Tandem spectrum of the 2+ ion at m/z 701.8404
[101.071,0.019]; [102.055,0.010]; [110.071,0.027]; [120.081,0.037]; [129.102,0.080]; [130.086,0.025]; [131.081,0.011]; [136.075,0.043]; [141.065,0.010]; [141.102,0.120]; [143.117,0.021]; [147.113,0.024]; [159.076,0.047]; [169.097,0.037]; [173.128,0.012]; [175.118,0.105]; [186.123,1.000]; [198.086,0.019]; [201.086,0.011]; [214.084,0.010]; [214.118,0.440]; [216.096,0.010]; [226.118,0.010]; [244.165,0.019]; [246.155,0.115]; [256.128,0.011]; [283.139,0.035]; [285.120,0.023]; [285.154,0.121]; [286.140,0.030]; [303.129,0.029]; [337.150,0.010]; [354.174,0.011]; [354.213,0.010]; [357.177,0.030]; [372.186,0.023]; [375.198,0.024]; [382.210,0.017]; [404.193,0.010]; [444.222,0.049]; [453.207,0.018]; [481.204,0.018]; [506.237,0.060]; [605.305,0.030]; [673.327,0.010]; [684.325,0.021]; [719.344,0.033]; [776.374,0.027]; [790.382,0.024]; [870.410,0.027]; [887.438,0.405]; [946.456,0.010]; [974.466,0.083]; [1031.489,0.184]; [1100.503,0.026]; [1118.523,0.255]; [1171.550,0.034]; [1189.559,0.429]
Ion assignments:
  102.055 imm. E
  131.081 internal AS-CO
  141.065 internal AS-H2O
  141.102 internal PA-CO
  159.076 internal AS
  169.097 internal PA
  175.118 y1
  186.123 a2
  198.086 internal ASG-H2O
  201.086 internal EA
  214.118 b2
  216.096 internal ASG
  246.155 y2
  256.128 internal SPA
  283.139 internal PAN
  285.154 b3
  303.129 internal ASGS
  354.174 b4-H2O
  372.186 b4
  375.198 y3
  382.210 internal PANV
  444.222 y8++
  506.237 y4
  605.305 y5
  684.325 b8
  719.344 y6
  790.382 y7
  870.410 y8-NH3
  887.438 y8
  974.466 y9
  1031.489 y10
  1100.503 y11-H2O
  1118.523 y11
  1171.550 y12-H2O
  1189.559 y12
ID: [+57.0215]-GVASGSPANVMEAR [uncertain, 60%]

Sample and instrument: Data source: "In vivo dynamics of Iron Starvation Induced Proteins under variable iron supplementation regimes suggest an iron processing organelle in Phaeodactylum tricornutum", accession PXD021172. Sample: Phaeodactylum tricornutum. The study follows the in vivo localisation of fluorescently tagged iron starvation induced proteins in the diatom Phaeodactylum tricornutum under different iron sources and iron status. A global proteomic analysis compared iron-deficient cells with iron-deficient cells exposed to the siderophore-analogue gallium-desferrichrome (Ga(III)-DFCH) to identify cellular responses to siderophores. Conditions of this sample: material: cells. The peptides come from proteins digested with trypsin. Instrument: Q Exactive Plus.